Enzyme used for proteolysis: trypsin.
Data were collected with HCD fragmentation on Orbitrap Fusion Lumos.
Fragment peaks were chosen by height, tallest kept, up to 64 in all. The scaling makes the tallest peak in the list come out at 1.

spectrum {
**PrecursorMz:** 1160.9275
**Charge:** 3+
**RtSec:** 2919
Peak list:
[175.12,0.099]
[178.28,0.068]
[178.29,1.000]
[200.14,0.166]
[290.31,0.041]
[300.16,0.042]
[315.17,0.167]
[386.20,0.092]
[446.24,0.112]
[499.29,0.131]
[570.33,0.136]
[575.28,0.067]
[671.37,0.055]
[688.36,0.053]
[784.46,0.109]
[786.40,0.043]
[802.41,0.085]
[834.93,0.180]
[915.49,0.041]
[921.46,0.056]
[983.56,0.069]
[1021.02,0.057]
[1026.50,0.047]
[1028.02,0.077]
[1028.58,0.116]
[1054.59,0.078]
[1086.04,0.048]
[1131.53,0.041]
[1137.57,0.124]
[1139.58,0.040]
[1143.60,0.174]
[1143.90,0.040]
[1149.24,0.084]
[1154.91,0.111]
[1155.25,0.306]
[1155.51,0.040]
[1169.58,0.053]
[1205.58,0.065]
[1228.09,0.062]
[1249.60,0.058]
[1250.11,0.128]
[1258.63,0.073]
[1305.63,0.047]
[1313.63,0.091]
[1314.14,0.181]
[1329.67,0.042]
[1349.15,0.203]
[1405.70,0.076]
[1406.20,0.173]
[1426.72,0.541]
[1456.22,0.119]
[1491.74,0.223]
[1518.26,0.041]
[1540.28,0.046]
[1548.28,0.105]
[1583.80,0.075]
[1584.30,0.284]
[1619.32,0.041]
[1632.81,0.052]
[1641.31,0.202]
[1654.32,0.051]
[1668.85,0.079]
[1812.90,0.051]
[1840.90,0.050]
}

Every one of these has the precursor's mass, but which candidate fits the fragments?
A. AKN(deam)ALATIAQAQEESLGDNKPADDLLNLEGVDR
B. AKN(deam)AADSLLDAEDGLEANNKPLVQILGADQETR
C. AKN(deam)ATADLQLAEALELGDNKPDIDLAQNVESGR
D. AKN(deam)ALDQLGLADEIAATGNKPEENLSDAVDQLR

Answer: A
Count the b and y ions that match: 37 for A, 8 for B, 8 for C and 10 for D.

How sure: 99%
Fragment assignments: y1 = 175.12; y4 = 446.24; y5 = 575.28; y6 = 688.36; y7 = 802.41; y8 = 915.49; y9 = 1028.58; y10 = 1143.60; y11 = 1258.63; y12 = 1329.67; y13 = 1426.72; y15 = 1668.85; y15++ = 834.93; y17 = 1840.90; y19++ = 1021.02; y23++ = 1249.60; y24++ = 1313.63; y25++ = 1349.15; y26++ = 1405.70; y27++ = 1456.22; y28++ = 1491.74; y29++ = 1548.28; y30++ = 1583.80; y31++ = 1641.31; b2 = 200.14; b3 = 315.17; b4 = 386.20; b5 = 499.29; b6 = 570.33; b7 = 671.37; b8 = 784.46; b10 = 983.56; b11 = 1054.59; b18 = 1812.90; b20++ = 1028.02; b23++ = 1169.58; b29++ = 1518.26; y22-NH3++ = 1205.58; y31-NH3++ = 1632.81; parent-H2O+++ = 1154.91; parent-NH3+++ = 1155.25; int(N(deam)AL) = 300.16; y23++ 13C = 1250.11; y24++ 13C = 1314.14; y26++ 13C = 1406.20